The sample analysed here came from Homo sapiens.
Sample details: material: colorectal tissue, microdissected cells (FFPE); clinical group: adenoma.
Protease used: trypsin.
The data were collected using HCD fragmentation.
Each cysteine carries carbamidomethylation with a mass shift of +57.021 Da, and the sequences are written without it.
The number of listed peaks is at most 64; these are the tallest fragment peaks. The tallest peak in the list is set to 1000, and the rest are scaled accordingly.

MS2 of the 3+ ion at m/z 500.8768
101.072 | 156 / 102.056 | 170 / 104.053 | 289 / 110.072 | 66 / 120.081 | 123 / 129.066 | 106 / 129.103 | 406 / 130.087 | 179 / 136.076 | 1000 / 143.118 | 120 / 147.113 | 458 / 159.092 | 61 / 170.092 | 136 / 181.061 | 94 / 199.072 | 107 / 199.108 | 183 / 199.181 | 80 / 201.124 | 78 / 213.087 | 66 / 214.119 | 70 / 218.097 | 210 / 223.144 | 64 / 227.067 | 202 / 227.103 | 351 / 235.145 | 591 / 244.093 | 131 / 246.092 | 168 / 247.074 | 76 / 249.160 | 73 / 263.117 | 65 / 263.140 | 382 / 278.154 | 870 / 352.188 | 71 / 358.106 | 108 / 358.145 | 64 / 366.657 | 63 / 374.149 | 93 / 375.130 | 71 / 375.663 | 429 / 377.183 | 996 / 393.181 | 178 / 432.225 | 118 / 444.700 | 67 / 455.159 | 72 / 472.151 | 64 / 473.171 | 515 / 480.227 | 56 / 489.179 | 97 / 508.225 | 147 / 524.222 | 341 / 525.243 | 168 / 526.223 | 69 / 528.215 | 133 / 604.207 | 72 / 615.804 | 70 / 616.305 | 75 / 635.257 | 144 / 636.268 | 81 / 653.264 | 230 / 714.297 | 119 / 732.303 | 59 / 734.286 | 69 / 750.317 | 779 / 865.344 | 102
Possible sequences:
#1 YVNMQDPEMDMK (prob. 99%)
Modified residues: none
Mass error: -0.6 ppm
Share of listed intensity explained: 79%
Cleavages seen: 10 of 11
Neutral mass: 1499.609 Da
Assigned peaks:
ion	m/z
immonium Q	101.072
immonium E	102.056
immonium M	104.053
y1-H2O	129.103
y1-NH3	130.087
immonium Y	136.076
y1	147.113
int. PE-CO	199.108
int. DP	213.087
int. VN	214.119
int. NM-CO	218.097
int. PE	227.103
a2	235.145
int. QD	244.093
int. NM	246.092
int. MD	247.074
b2	263.140
y2	278.154
int. PEM	358.145
y6-H2O^2	366.657
int. NMQ	374.149
y6^2	375.663
b3	377.183
y3	393.181
int. DPEM	473.171
a4	480.227
int. NMQD	489.179
b4	508.225
y4	524.222
int. PEMDM	604.207
y5-H2O	635.257
y5	653.264
y6-H2O	732.303
b6-NH3	734.286
y6	750.317
y7	865.344